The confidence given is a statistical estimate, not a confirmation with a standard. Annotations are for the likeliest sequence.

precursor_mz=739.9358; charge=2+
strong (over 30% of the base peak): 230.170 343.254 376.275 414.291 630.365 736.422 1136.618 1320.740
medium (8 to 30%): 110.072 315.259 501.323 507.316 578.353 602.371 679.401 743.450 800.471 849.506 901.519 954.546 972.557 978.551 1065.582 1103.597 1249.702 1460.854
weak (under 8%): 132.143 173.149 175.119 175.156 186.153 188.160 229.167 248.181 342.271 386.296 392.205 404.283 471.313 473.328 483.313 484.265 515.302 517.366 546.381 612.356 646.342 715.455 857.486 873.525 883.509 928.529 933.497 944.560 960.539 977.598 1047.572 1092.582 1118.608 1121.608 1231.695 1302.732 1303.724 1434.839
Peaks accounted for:
tag ion 230.170
b4 630.365
b1 343.254
y5 736.422
y1 376.275
y9 1136.618
b2 414.291
y6 849.506
y8 1065.582
a1 315.259
b5 743.450
y2 507.316
b8 972.557
y3 578.353
b7 901.519
b3 501.323
b6 800.471
a4 602.371
y4 679.401
b9 1103.597
y7 978.551
b8-H2O 954.546
a2 386.296
a5 715.455
a7 873.525
b4-H2O 612.356
b7-H2O 883.509
a3 473.328
y9-H2O 1118.608
a8 944.560
y7-H2O 960.539
b3-H2O 483.313
y8-H2O 1047.572
Putative peptide: [+229.1629]-LASELGTAMK[+229.1629] [99%]
Modified residues: a TMT 6/10/11-plex tag on the N-terminus and a TMT 6/10/11-plex tag on K10
Monoisotopic mass: 1477.8580 Da
Share of listed intensity explained: 81%
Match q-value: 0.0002
Organism: Staphylococcus aureus

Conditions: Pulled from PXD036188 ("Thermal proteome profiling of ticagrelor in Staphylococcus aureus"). Source organism: Staphylococcus aureus. Sample details: tmt mix: ticagrelor doses and temperatures (2D thermal proteome profiling). The proteins underwent trypsin digestion. The spectra were recorded on Q Exactive.